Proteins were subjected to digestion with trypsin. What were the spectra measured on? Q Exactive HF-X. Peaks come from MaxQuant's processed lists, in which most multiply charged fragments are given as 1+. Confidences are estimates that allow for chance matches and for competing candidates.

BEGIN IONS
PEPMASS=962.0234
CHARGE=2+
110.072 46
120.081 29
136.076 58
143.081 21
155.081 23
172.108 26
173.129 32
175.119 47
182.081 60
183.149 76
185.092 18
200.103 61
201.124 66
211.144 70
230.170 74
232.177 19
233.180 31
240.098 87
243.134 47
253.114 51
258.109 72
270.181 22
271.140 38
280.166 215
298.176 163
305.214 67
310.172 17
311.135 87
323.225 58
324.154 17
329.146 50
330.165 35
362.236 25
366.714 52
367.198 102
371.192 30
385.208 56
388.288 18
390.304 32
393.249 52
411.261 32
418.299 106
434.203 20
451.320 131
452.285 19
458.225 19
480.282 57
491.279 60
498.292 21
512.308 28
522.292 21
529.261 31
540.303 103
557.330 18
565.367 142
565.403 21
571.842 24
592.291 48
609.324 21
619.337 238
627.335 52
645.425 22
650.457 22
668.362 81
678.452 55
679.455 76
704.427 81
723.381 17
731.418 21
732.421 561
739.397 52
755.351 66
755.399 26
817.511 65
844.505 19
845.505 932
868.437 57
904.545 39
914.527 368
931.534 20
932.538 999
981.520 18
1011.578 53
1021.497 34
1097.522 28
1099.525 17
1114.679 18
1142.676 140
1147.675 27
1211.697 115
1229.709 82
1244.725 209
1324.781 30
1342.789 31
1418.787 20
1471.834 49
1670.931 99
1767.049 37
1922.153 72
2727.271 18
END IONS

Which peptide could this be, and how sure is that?
(tmtpro)-GEQLISPLSLEQAAY [confident]

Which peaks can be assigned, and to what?
182.081 [y1], 324.154 [y3], 362.236 [b1], 491.279 [b2], 619.337 [b3], 732.421 [b4], 845.505 [b5], 932.538 [b6], 1142.676 [b8], 1229.709 [b9], 1342.789 [b10], 1471.834 [b11], 1670.931 [b13], 434.203 [y4-H2O], 914.527 [b6-H2O], 1011.578 [b7-H2O], 1211.697 [b9-H2O], 1324.781 [b10-H2O], 704.427 [a4], 817.511 [a5], 904.545 [a6], 1114.679 [a8], 143.081 [int. AA], 172.108 [int. QA-CO], 173.129 [int. IS-CO], 183.149 [int. PL-CO], 185.092 [int. SP], 200.103 [int. QA], 201.124 [int. IS], 211.144 [int. PL], 240.098 [int. EQ-H2O], 243.134 [int. LE], 258.109 [int. EQ], 271.140 [int. QAA], 280.166 [int. ISP-H2O], 298.176 [int. ISP], 311.135 [int. EQA-H2O], 329.146 [int. EQA], 330.165 [int. SLE], 371.192 [int. EQL], 385.208 [int. SPLS], 411.261 [int. LISP], 458.225 [int. SLEQ], 540.303 [int. PLSLE], 668.362 [int. PLSLEQ], 136.076 [Y immonium], 305.214 [tag ion]

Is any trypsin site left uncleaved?
There are none.

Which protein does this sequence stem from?
Unconventional myosin-Ic (MYO1C, A0A9F2R652), residues 327 to 341.